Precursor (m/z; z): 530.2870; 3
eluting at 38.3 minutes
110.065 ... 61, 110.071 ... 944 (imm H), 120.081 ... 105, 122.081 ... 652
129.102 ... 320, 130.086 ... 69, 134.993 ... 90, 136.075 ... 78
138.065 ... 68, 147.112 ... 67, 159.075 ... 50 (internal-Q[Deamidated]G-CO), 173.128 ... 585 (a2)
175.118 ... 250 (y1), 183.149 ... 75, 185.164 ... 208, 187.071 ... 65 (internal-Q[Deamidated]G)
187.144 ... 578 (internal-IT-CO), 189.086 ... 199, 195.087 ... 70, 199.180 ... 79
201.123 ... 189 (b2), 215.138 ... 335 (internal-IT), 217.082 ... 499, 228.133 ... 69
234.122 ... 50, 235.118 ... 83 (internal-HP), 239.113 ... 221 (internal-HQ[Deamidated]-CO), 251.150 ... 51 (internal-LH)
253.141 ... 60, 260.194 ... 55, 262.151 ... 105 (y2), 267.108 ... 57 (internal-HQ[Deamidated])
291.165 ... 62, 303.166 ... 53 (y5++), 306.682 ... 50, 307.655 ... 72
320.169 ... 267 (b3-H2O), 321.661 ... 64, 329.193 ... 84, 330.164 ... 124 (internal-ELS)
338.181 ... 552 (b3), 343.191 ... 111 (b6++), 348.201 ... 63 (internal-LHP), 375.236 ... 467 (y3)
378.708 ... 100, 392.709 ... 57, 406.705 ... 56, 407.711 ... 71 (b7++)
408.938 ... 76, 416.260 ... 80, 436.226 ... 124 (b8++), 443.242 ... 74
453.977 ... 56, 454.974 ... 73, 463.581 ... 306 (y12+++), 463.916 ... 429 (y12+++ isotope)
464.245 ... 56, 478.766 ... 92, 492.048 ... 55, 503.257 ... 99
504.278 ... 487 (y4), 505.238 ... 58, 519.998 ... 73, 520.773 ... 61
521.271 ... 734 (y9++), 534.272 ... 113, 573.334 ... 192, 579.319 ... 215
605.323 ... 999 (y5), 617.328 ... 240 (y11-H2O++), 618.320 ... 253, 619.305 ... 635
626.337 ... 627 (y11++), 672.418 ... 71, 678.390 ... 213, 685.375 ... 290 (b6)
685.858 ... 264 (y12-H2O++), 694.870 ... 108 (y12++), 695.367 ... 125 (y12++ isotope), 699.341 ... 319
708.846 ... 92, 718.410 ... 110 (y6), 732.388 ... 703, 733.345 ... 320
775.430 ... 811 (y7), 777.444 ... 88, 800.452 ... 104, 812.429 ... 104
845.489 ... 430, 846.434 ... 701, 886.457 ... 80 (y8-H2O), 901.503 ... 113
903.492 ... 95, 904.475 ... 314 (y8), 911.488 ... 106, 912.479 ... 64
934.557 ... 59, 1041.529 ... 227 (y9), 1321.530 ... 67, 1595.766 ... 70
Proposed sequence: SLHPIHQ[Deamidated]GITELSR - 0.99
Modified residues: deamidation on Q7
Elemental formula: C69H113N21O22
Intensity explained: 55%
Bond coverage: 11 of 13
From protein: Kinetochore-associated protein DSN1 homolog (DSN1, Q9H410)
Location: 109-122
Species: Homo sapiens
Measured neutral mass: 1587.839 Da
Order not fixed by the main ion series: S1-L2, P4-I5

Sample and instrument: Sample origin: Homo sapiens. The peptides result from digestion with trypsin. The spectra were recorded with HCD fragmentation.